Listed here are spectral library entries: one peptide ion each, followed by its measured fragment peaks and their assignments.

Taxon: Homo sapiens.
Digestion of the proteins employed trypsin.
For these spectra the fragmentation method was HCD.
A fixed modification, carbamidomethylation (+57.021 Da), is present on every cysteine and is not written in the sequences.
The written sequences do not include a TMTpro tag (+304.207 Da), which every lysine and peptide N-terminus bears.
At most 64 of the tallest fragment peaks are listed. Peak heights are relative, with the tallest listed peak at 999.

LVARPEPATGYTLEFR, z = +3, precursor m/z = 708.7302
120.08	457	imm(F)
136.08	388	imm(Y)
141.10	105	int PA-CO
158.09	281	y1-NH3
167.08	69	?
169.10	125	int PA
175.12	653	y1
190.10	133	?
193.10	71	?
198.12	101	?
199.11	178	int PE-CO
211.12	95	?
215.14	76	int TL
227.10	189	int PE
227.84	486	?
230.17	310	?
232.18	88	?
233.18	150	?
242.11	71	?
270.14	93	int PAT
305.16	188	y2-NH3
305.21	252	tag ion
322.19	897	y2
372.76	133	b4^2
418.30	287	b1
451.32	688	?
462.23	82	?
471.80	132	?
485.80	361	b6^2
517.37	231	b2
548.37	75	?
562.35	76	?
571.22	91	?
580.36	165	?
588.40	91	b3
621.20	158	?
629.25	104	?
648.88	87	b10^2
649.38	108	b10^2 isotope
691.39	813	?
694.05	91	?
727.48	232	b4-NH3
730.41	78	b11^2
767.44	78	?
772.43	78	?
780.94	299	b12^2
837.48	85	b13^2
885.44	146	y7
902.00	255	b14^2
954.57	78	?
973.51	107	?
976.02	89	?
981.52	170	?
982.02	664	?
985.03	999	?
986.48	154	y8
996.52	74	?
999.03	113	?
1018.49	85	?
1057.53	89	y9
1058.53	89	y9 isotope
1154.58	625	y10
1380.67	435	y12
1642.85	72	?
Confidence in the match: 0.99

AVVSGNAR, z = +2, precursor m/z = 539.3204
136.06	200	?
136.08	84	?
141.07	73	?
158.09	301	y1-NH3
167.08	79	?
169.13	56	?
171.15	65	?
175.12	703	y1
187.11	181	?
216.11	60	?
227.84	296	?
229.13	132	y2-NH3
230.17	73	?
243.11	71	int GNA
246.16	118	y2
252.11	60	?
259.10	61	int SGN
272.17	74	?
293.21	59	?
305.21	96	tag ion
322.15	85	?
323.22	113	?
326.15	63	?
330.14	83	int SGNA
343.17	80	y3-NH3
348.26	75	a1
350.15	214	?
376.25	320	b1
400.19	56	y4-NH3
401.24	60	?
417.22	89	y4
433.27	56	?
451.32	85	?
470.20	83	?
475.32	321	b2
487.23	92	y5-NH3
504.25	98	y5
562.31	145	?
567.29	74	?
574.39	225	b3
603.32	119	y6
633.35	91	?
656.33	69	?
661.42	79	b4
702.39	146	y7
718.44	73	b5
720.38	73	?
753.39	254	?
773.42	89	?
832.48	87	b6
845.46	126	?
848.47	174	?
898.47	66	?
899.47	139	?
904.49	74	?
905.49	102	?
915.50	400	?
916.50	968	?
917.49	999	?
919.50	349	?
920.50	635	?
922.51	914	?
946.49	62	?
948.50	63	?
Confidence in the match: 0.99